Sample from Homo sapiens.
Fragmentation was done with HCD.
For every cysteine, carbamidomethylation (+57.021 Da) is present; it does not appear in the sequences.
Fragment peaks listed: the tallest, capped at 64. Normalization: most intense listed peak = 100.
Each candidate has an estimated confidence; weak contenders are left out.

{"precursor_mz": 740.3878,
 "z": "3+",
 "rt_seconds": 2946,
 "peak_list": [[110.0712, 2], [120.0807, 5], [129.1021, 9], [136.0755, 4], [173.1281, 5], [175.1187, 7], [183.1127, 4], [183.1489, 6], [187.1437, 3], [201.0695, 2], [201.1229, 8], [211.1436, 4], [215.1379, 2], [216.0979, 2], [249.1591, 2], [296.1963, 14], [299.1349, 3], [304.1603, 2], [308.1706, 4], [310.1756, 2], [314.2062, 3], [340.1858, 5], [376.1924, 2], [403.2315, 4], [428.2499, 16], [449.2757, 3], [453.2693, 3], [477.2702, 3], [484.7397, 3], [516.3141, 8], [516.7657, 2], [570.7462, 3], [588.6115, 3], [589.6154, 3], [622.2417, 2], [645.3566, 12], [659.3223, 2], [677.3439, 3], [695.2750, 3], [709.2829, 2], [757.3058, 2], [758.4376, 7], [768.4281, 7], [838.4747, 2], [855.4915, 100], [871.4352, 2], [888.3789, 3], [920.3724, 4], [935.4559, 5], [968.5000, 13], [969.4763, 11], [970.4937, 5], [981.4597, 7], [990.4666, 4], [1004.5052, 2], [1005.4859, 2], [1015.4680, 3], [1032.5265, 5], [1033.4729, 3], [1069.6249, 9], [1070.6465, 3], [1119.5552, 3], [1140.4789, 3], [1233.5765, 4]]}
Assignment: VTLYGTNADSQTLPLEIVER (prob. 0.99)
Modified residues: none
Mass error: -3.0 ppm
Bonds covered: 11 of 19
Observed mass: 2218.142 Da
Peak identities: y1 175.1187, y2 304.1603, y3 403.2315, y4 516.3141, y5 645.3566, y6 758.4376, y7 855.4915, y7 2+ 428.2499, y9 1069.6249, b2 201.1229, b3 314.2062, b4 477.2702, b2-H2O 183.1127, b3-H2O 296.1963, b12-H2O 1233.5765, a2 173.1281, a4 449.2757, internal LP-CO 183.1489, internal TL-CO 187.1437, internal LP 211.1436, internal TL 215.1379, internal TN 216.0979, internal PLE 340.1858, internal LPLE 453.2693, imm. Y 136.0755